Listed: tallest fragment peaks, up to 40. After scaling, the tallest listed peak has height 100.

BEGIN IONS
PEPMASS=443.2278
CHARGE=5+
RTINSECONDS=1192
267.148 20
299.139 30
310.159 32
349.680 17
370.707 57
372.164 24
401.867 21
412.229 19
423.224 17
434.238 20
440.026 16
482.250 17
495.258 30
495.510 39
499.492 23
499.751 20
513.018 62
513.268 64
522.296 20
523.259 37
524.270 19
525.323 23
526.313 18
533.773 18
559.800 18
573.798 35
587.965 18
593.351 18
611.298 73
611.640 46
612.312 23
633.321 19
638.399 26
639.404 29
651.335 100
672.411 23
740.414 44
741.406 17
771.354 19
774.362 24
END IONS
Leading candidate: YAHK(bio)VAIHYYPPRGDAK [35%] / other [65%]
Measured neutral mass: 2211.103 Da
Matched peaks:
370.707 y7^2
740.414 y7
573.798 b8^2
372.164 b3
401.867 y10^3
533.773 y9^2

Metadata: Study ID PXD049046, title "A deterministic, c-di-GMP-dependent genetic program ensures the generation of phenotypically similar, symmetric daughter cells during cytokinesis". Sample species: Myxococcus xanthus. Conditions of this sample: material: cells; treatment: biotin 100 µM and cephalexin 35 µg/ml; time: 4 h; medium: 1% CTT liquid medium; extract: streptavidin enrichment of biotinylated proteins, on-bead tryptic digest. The protein sample was treated with trypsin for digestion. Instrument: Orbitrap Exploris 480, HCD.